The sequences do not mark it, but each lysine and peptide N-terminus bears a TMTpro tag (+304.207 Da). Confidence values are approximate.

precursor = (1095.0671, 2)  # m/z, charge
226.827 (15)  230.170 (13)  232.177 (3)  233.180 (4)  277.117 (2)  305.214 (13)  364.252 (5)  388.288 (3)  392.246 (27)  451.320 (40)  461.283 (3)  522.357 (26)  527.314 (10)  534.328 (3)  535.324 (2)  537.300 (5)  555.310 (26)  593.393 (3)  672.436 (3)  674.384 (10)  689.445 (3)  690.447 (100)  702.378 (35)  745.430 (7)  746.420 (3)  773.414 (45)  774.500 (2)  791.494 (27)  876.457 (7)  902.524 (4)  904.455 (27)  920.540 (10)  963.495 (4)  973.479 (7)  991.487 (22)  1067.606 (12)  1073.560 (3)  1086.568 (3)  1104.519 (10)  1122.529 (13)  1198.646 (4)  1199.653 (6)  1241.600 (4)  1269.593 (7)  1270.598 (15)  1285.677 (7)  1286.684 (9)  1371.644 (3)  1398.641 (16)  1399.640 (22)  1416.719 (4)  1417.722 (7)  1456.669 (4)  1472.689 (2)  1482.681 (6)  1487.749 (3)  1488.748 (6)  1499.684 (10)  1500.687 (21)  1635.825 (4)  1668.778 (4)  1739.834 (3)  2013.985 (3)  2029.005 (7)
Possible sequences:
#1 SYFAMSMFETPAAK, probability 99%
Modified residues: only the fixed ones
Elemental formula: C88[13C]14H155N17[15N]4O27S2
Theoretical neutral mass: 2188.1194 Da
Cleavages seen: 13 of 13
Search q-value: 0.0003
Organism: Bdellovibrio bacteriovorus
Observed mass: 2188.120 Da
Annotated peaks:
277.117 → int FE
305.214 → cleaved tag
364.252 → a1+
392.246 → b1+
451.320 → y1+
522.357 → y2+
527.314 → a2+
537.300 → b2-H2O+
555.310 → b2+
593.393 → y3+
672.436 → y4-H2O+
674.384 → a3+
690.447 → y4+
702.378 → b3+
773.414 → b4+
791.494 → y5+
876.457 → a5+
902.524 → y6-H2O+
904.455 → b5+
920.540 → y6+
963.495 → a6+
973.479 → b6-H2O+
991.487 → b6+
1067.606 → y7+
1104.519 → b7-H2O+
1122.529 → b7+
1198.646 → y8+
1199.653 → y8+ iso1
1241.600 → a8+
1269.593 → b8+
1285.677 → y9+
1286.684 → y9+ iso1
1398.641 → b9+
1399.640 → b9+ iso1
1416.719 → y10+
1417.722 → y10+ iso1
1487.749 → y11+
1499.684 → b10+

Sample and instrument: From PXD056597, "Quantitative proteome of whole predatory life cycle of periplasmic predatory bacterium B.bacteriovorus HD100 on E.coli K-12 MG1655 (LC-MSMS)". Taxon: Bdellovibrio bacteriovorus HD100. Sample details: strain: HD100 and K-12 MG1655; material: cell pellet; genotype: wild type; medium: Ca/HEPES buffer. The peptides come from proteins digested with trypsin. The spectra were recorded on Orbitrap Fusion Lumos.